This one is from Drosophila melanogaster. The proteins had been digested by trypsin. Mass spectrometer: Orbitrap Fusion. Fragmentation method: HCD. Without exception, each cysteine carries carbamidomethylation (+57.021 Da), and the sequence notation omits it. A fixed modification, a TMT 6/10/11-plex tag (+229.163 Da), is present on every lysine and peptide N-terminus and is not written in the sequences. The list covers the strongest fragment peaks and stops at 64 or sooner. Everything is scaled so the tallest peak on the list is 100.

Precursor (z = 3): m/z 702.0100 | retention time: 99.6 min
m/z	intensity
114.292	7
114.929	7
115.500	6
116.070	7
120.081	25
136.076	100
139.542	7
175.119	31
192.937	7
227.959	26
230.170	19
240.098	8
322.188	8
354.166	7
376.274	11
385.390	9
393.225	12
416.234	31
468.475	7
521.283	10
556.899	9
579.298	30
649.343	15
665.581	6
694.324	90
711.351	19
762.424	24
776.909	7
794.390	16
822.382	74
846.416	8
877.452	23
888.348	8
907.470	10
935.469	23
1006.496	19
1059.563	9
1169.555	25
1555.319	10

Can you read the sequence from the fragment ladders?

For the precursor at m/z 702.0100 in charge state 3+, the neutral mass is 2103.008 Da.

Reading the y ions from the C-terminus, with water plus a proton (19.018) as the start:
y1 175.119: +156.101 = R
y2 322.188: +147.069 = F
y3 393.225: +71.037 = A
y4 521.283: +128.058 = Q
y5 649.343: +128.060 = Q
y6 762.424: +113.081 = L/I
y7 877.452: +115.028 = D
y8 1006.496: +129.044 = E
y9 1169.555: +163.059 = Y
Going from the last y ion to the whole peptide (MH+): 934.46 = a stretch that the mass alone does not identify

b series from the N-terminal end, starting value H+ (1.007):
b? 416.234: +415.227 = possibly W, or A + D, or E + G, after taking off the terminal +229.16 (order not shown)
b? 579.298: +163.064 = Y
b? 694.324: +115.026 = D
b? 822.382: +128.058 = Q
b? 935.469: +113.087 = L/I

That gives {415.227}YDQLYEDLQQAFR; these steps do not settle the rest. L stands for leucine or isoleucine, which have the same mass.

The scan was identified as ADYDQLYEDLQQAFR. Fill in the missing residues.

415.227: (+229.16)-AD, 415.227 by calculation
The whole peptide comes to 2103.011 Da, against 2103.008 measured.

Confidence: 99%
Peaks accounted for: 175.119 (y(1)) | 322.188 (y(2)) | 393.225 (y(3)) | 521.283 (y(4)) | 649.343 (y(5)) | 762.424 (y(6)) | 877.452 (y(7)) | 1006.496 (y(8)) | 1169.555 (y(9)) | 416.234 (b(2)) | 579.298 (b(3)) | 694.324 (b(4)) | 822.382 (b(5)) | 935.469 (b(6)) | 794.390 (a(5)) | 907.470 (a(6)) | 120.081 (immonium F) | 136.076 (immonium Y) | 230.170 (tag ion)